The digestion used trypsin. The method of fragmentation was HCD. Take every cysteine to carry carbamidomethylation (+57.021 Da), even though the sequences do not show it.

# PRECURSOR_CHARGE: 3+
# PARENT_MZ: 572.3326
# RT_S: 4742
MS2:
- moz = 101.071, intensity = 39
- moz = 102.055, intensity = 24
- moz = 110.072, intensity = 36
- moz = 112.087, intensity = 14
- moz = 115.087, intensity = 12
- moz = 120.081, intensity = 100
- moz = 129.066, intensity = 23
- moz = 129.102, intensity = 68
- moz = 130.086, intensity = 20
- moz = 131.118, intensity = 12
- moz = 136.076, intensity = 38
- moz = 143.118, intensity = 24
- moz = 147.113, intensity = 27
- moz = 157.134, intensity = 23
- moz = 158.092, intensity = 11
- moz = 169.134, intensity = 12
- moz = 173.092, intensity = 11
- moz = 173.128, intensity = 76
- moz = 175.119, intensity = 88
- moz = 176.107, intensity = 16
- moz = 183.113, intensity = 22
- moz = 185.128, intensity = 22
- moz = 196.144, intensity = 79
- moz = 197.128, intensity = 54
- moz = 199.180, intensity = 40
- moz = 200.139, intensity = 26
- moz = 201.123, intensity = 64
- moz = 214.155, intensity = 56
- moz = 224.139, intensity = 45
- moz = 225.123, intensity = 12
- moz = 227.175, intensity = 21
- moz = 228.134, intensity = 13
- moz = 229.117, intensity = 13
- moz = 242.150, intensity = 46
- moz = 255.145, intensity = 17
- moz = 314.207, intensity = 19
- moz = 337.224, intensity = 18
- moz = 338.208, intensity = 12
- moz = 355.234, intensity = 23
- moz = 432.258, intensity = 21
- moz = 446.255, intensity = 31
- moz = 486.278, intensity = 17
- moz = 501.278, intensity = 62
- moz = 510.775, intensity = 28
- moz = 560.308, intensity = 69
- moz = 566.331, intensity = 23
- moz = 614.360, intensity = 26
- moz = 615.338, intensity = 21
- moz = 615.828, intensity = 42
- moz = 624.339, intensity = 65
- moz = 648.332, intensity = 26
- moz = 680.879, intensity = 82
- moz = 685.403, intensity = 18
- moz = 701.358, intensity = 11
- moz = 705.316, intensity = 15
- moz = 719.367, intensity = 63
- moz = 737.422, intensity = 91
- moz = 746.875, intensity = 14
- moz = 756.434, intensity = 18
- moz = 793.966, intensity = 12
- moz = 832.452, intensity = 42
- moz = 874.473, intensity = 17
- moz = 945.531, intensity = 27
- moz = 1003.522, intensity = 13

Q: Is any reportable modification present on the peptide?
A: Negative.

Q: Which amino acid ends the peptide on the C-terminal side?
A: Arginine [R].

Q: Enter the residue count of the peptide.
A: A total of 15 residues.

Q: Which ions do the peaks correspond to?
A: {"y1 +R": 175.119, "y8(2+)": 446.255, "y9(2+) +E": 510.775, "y10(2+) +V": 560.308, "y11(2+) +Q": 624.339, "y12(2+) +L": 680.879, "y13(2+) +L": 737.422, "y14(2+) +L": 793.966, "b2 +QL": 242.150, "b3 +L": 355.234, "y1-17": 158.092, "y4-17": 486.278, "y8-17": 874.473, "y9-17": 1003.522, "y11-18(2+)": 615.338, "y11-17(2+)": 615.828, "b2-18": 224.139, "b2-17": 225.123, "b3-18": 337.224, "b3-17": 338.208, "a1": 101.071, "a2": 214.155, "precursor-18(3+)": 566.331, "internal-AT": 173.092, "internal-TV-28": 173.128, "internal-TV-18": 183.113, "internal-LL-28": 199.180, "internal-QV-28": 200.139, "internal-TV": 201.123, "internal-LL": 227.175, "internal-QV": 228.134, "internal-VE": 229.117, "imm E": 102.055, "imm R-17": 112.087}

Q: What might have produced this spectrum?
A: QLLLQVESTTVATRR, probability 99%

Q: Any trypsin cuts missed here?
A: Cleavage did not occur after R14; the total is 1.

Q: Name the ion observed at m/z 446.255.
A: mz=446.255; ion=y8(2+); description=the last 8 residues (STTVATRR), charge 2+

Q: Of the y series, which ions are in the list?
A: y1, y8, y9, y10, y11, y12, y13 and y14.

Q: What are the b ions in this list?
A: b2 and b3.